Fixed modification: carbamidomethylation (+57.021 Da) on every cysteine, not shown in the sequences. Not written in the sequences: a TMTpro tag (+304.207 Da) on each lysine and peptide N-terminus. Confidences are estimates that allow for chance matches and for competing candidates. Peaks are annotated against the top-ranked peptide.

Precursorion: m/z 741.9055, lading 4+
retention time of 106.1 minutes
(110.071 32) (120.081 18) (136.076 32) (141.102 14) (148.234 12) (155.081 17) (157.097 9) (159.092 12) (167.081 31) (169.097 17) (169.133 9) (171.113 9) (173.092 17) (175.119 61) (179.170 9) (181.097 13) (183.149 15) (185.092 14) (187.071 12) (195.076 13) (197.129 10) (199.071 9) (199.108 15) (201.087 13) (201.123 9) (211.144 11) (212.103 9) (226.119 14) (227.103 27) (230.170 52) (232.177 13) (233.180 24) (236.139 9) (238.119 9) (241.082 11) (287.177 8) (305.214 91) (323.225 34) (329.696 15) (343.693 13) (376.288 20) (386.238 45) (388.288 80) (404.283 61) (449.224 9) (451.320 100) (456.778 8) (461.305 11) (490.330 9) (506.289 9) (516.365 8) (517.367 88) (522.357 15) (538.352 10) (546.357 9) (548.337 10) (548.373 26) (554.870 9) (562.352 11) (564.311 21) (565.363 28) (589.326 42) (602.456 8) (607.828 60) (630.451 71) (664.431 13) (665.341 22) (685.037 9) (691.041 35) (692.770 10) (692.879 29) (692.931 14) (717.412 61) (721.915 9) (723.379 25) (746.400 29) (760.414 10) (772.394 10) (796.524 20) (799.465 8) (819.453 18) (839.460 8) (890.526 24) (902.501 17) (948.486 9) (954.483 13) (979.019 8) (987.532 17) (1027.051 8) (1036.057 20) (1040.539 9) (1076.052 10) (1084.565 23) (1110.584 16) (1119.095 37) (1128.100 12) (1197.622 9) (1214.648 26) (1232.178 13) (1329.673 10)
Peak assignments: 175.119 (y1), 287.177 (y4^2), 305.214 (cleaved tag), 376.288 (a1), 404.283 (b1), 517.367 (b2), 564.311 (y9^2), 602.456 (a3), 607.828 (y10^2), 630.451 (b3), 665.341 (y11^2), 691.041 (y15^3), 717.412 (parent-H3PO4^4), 760.414 (internal PKDD), 772.394 (y6-NH3), 796.524 (b5-H3PO4), 902.501 (y7), 979.019 (y14-NH3^2), 987.532 (y14^2), 1027.051 (y15-H2O^2), 1036.057 (y15^2), 1110.584 (y9-NH3), 1119.095 (y17-H3PO4^2), 1197.622 (y10-NH3), 1214.648 (y10), 1232.178 (y19-H3PO4^2), 1329.673 (y11)
Candidates:
- VIIPS[Phospho]PPKDDSPQLSEELRR - very strong
Chemical formula: C115[13C]14H217N30[15N]4O42P
Theoretical neutral mass: 2963.5978 Da
Precursor mass error: -1.7 ppm
Explained intensity: 39%
Backbone bonds with an ion: 11 of 19
Protein's organism: Homo sapiens

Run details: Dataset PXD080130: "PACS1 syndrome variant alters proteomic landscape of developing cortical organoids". The sample analysed here came from Homo sapiens. Conditions of this sample: material: cortical organoids. Proteolysis was carried out with trypsin. Acquired on Orbitrap Fusion Lumos with HCD.